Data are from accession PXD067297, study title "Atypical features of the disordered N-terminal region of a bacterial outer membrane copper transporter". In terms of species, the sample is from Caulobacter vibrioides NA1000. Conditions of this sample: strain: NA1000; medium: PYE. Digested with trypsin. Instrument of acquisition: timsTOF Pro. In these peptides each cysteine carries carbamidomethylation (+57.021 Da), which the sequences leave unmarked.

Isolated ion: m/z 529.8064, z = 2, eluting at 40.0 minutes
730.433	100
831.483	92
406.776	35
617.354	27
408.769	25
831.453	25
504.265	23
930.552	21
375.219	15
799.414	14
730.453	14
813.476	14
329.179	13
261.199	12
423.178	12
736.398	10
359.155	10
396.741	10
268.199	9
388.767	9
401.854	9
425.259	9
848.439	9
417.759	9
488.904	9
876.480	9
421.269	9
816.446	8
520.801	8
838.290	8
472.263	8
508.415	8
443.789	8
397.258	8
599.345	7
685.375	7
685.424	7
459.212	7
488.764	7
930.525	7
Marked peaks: 375.219 y3 +DLK, 504.265 y4 +E, 617.354 y5 +I, 730.433 y6 +L, 831.483 y7 +T, 930.552 y8 +V, 329.179 b4, 799.414 b8, 599.345 y5-H2O, 813.476 y7-H2O, 520.801 precursor-H2O++
Best hit: GAVTLIEDLK, 99%
Mods: none | Elemental formula: C47H83N11O16 | Intensity explained: 51% | Backbone bonds with an ion: 7 of 9 | Protein's organism: Caulobacter vibrioides | Peptide ends: one end was not made by the enzyme | Order taken from the database: G1-A2, L9-K10